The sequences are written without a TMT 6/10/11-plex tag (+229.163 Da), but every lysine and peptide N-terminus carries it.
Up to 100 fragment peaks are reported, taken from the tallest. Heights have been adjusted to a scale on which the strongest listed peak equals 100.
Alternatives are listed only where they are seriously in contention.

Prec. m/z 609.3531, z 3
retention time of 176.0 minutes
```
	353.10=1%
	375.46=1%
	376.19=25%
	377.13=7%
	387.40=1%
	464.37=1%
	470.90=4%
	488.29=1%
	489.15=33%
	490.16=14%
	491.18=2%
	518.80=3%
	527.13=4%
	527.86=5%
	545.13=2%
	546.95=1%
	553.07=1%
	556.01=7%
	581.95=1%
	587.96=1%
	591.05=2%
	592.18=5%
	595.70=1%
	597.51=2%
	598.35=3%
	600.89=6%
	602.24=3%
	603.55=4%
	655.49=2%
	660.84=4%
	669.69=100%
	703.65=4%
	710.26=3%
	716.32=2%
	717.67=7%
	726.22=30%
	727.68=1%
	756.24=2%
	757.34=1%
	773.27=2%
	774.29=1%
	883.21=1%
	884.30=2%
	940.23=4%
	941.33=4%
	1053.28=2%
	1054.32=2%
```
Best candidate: VFDYEGLGNLLK, 0.99
Molecular formula: C80[13C]8H138N16[15N]2O23
Monoisotopic mass: 1825.0391 Da
Mass error: -0.9 ppm
Explained intensity: 69%
Explained peaks: [(376.19, "y1"), (377.13, "y1 13C"), (489.15, "y2"), (490.16, "y2 13C"), (527.13, "b7^2+"), (602.24, "y3"), (669.69, "b10^2+"), (726.22, "b11^2+"), (940.23, "b6")]

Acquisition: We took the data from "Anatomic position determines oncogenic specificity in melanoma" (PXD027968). Sample species: Homo sapiens. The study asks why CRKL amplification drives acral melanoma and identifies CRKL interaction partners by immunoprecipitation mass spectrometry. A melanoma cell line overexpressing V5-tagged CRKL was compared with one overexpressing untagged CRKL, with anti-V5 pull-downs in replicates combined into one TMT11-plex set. Cell lysis, anti-V5 immunoprecipitation on Protein G beads, on-bead trypsin/LysC digestion, TMT11-plex labelling, high-pH reversed-phase fractionation into 4 fractions; EASY-nLC 1200 with Orbitrap Fusion Lumos, MS3 SPS. Proteins were cut into peptides with trypsin. For these measurements the instrument was Orbitrap Fusion Lumos and fragmentation was done by CID. The fragment scans are low resolution (about ±0.5 m/z).